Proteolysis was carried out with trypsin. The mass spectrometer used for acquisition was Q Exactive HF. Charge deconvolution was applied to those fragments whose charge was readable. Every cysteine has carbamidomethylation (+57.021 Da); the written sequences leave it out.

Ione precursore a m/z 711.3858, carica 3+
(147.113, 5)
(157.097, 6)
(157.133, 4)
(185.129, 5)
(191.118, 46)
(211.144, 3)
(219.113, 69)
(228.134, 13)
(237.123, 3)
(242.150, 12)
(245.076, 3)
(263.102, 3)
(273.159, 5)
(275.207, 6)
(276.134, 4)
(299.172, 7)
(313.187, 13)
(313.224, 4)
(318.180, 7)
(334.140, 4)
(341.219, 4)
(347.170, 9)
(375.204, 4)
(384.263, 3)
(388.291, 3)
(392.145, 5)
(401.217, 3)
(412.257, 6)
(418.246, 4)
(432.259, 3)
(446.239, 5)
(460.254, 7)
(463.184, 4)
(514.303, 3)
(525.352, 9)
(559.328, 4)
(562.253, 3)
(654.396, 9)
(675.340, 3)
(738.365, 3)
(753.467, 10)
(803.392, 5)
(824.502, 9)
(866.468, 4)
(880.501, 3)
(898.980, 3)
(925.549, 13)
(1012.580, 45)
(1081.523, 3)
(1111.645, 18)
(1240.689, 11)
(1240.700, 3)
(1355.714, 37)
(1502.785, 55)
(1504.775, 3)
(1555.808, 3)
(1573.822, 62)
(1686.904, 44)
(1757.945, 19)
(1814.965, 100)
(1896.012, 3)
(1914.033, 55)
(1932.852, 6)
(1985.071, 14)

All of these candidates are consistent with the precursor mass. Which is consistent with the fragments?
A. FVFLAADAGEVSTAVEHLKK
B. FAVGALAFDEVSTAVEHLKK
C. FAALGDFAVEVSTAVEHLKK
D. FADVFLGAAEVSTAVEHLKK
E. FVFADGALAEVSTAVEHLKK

It's B: FAVGALAFDEVSTAVEHLKK. b and y ion matches: 12 for A, 24 for B, 15 for C, 15 for D and 12 for E.

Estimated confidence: 99%
Fragment ions:
- y1, 147.11
- internal-VG, 157.10
- internal-AL-CO, 157.13
- internal-AL, 185.13
- a2, 191.12
- b2, 219.11
- internal-AVG, 228.13
- internal-GAL, 242.15
- internal-DE, 245.08
- internal-FD, 263.10
- y2, 275.21
- internal-AVGA, 299.17
- internal-GALA, 313.19
- b3, 318.18
- internal-AFD, 334.14
- internal-VGAL, 341.22
- b4, 375.20
- y3, 388.29
- internal-FDE, 392.15
- a5, 418.25
- b5, 446.24
- internal-AFDE, 463.18
- y4, 525.35
- b6, 559.33
- y5, 654.40
- y6, 753.47
- y7, 824.50
- y17-H2O^2, 898.98
- y8, 925.55
- y9, 1012.58
- y10, 1111.65
- y11, 1240.69
- y12, 1355.71
- y13, 1502.79
- y14-H2O, 1555.81
- y14, 1573.82
- y15, 1686.90
- y16, 1757.95
- y17, 1814.97
- y18-H2O, 1896.01
- y18, 1914.03
- y19, 1985.07